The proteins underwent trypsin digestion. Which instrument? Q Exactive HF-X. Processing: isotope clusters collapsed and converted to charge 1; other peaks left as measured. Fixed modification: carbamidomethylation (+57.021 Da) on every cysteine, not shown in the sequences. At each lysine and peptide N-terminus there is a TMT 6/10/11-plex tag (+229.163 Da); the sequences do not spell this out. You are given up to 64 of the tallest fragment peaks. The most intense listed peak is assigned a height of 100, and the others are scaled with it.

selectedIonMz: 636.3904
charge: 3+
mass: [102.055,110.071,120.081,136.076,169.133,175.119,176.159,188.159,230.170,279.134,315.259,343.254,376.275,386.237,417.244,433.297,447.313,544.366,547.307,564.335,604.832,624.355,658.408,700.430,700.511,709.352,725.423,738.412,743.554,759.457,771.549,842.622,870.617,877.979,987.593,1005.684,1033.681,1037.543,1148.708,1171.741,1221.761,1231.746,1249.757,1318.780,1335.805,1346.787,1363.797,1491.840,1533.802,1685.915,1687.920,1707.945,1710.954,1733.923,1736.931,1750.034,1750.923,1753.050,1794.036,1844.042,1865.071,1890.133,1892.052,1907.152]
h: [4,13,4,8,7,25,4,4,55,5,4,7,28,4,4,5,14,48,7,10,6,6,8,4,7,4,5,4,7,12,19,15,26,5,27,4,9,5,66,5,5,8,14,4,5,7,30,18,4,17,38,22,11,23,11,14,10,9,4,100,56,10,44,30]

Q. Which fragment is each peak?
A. 136.076 [immonium Y]; 230.170 [whole tag]; 315.259 [a1]; 343.254 [b1]; 376.275 [y1]; 447.313 [y2]; 544.366 [y3]; 658.408 [y4]; 700.511 [b2]; 743.554 [a3]; 759.457 [y5]; 771.549 [b3]; 842.622 [a4]; 870.617 [b4]; 1005.684 [a5]; 1033.681 [b5]; 1037.543 [y7]; 1148.708 [b6]; 1221.761 [a7]; 1231.746 [b7-18]; 1249.757 [b7]; 1335.805 [a8]; 1363.797 [b8]; 1907.152 [p]

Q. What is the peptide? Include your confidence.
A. IKAVYDTNPAK
Match confidence: 0.99

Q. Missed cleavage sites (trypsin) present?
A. missed=1; after K2.

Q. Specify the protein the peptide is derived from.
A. Glycolipid transfer protein (GLTP, Q9NZD2), residues 56 to 66.